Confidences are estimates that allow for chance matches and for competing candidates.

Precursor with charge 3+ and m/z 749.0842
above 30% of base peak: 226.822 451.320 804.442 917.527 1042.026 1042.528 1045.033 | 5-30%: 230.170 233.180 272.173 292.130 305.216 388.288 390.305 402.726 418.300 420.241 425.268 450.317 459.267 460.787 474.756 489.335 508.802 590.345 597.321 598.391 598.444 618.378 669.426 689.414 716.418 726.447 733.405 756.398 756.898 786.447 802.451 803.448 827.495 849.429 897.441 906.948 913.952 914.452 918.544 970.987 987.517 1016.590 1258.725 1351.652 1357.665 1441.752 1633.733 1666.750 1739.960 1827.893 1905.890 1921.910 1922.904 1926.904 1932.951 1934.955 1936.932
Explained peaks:
451.320,y1 +K[+304.2071]
598.391,y2 +F
669.426,y3 +A
726.447,y4 +G
827.495,y5 +T
987.517,y6 +C[+57.0215]
420.241,b1 +[+304.2071]-D
590.345,b3 +LG
689.414,b4 +V
804.442,b5 +D
917.527,b6 +L
1016.590,b7 +V
1258.725,b9 +LE
305.216,whole tag
Top hit: [+304.2071]-DLGVDLVLEC[+57.0215]TGAFK[+304.2071] (very high)
Modifications: a TMTpro tag on the N-terminus, carbamidomethylation on C10 and a TMTpro tag on K15; Elemental formula: C88[13C]14H167N19[15N]4O30S; Bonds covered: 12 of 14; Protein match: Glyceraldehyde-3-phosphate dehydrogenase (gapdh, Q6MP20); Species: Bdellovibrio bacteriovorus; Measured neutral mass: 2244.231 Da

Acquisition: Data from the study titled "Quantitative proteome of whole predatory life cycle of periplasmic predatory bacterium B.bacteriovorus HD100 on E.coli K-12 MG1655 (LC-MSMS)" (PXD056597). Sample from Bdellovibrio bacteriovorus HD100. Conditions of this sample: strain: HD100 and K-12 MG1655; material: cell pellet; genotype: wild type; medium: Ca/HEPES buffer. Peptides were generated by digestion with trypsin. Note that the instrument was Orbitrap Fusion Lumos.